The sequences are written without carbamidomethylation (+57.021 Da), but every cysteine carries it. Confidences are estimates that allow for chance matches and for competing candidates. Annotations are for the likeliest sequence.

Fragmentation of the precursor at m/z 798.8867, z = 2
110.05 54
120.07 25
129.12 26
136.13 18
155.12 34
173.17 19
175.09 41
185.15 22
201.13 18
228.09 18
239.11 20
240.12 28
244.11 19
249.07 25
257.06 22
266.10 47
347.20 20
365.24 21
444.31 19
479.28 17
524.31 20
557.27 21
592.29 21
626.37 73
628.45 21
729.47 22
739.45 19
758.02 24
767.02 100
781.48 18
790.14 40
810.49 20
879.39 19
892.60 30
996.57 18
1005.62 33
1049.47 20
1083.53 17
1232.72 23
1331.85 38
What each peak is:
175.09: y1
557.27: y10^2+
257.06: b2
239.11: b2-18
240.12: b2-17
524.31: b5-17
626.37: a6
790.14: precursor-18^2+
120.07: immonium F
Assignment: QQVQGLSAM(ox)GQMFR (confidence 0.45); alternatively QQVQGLSAMGQM(ox)FR (confidence 0.15)
The site of the modification is ambiguous.
Neutral mass: 1595.759 Da

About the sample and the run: The sample originates from Salmonella phage SPN3US. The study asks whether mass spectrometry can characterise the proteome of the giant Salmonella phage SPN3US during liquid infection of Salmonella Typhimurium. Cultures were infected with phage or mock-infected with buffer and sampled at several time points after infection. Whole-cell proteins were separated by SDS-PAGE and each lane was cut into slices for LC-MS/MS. Experimental condition: material: cells; medium: M9CA medium with glucose. The enzyme used for digestion was trypsin. The data come from Orbitrap Fusion Lumos. Fragments were measured at unit resolution, so match them within 0.5 m/z.